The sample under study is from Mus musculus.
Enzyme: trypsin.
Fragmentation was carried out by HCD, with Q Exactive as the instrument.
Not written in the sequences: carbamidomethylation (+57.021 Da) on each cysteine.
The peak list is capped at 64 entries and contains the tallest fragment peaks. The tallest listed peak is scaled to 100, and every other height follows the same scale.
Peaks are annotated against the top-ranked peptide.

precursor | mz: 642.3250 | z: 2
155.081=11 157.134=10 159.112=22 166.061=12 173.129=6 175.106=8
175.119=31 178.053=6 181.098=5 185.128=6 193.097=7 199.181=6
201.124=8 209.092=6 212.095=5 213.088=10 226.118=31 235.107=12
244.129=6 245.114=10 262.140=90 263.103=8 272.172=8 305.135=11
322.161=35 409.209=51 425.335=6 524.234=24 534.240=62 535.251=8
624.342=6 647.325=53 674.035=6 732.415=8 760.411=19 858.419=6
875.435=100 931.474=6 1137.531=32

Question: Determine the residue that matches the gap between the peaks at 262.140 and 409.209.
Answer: The difference is 147.069, which corresponds to phenylalanine (F), residue mass 147.068.

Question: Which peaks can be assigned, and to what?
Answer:
166.061  b1
213.088  int PD
235.107  int DF-CO
244.129  y2-H2O
245.114  y2-NH3
262.140  y2
263.103  int DF
305.135  b2-NH3
322.161  b2
409.209  y3
524.234  y4
534.240  b4
647.325  b5
732.415  a6
760.411  b6
875.435  b7
1137.531  b9

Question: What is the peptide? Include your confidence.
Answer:
- (fo)-HRPDLIDFDK	90%

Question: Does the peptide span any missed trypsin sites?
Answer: The peptide contains none.

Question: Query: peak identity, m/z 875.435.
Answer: Peak at m/z 875.435, assigned b7: the first 7 residues (HRPDLID), charge 1+.

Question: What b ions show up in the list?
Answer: b1, b2, b4, b5, b6, b7 and b9.